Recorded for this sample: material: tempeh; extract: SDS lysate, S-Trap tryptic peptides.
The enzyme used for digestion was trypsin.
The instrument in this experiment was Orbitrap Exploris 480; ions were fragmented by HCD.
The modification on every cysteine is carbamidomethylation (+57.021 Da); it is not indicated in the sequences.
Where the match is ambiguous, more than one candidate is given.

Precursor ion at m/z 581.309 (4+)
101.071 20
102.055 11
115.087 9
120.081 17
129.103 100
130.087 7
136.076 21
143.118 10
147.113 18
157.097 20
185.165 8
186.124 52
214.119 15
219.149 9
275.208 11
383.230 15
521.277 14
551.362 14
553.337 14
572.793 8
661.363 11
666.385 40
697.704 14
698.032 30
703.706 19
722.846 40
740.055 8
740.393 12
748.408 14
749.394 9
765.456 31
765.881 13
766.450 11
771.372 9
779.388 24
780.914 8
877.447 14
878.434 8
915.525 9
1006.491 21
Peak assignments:
147.113,y1 +K
275.208,y2 +K
551.362,y4 +YL
666.385,y5 +D
765.456,y6 +V
383.230,y6²⁺
703.706,y18³⁺
214.119,b2 +NV
722.846,b13²⁺
779.388,b14²⁺ +I
129.103,y1-H2O
130.087,y1-NH3
186.124,a2
101.071,immonium Q
102.055,immonium E
136.076,immonium Y
What it could be: {"NVQEYKGPREADGIVDYLKK": "probable"}
Calculated monoisotopic mass: 2321.2016 Da
Intensity explained: 59%
Precursor neutral mass: 2321.207 Da
Residues the ladder does not order: N1-V2, Q3-G13, Y17-L18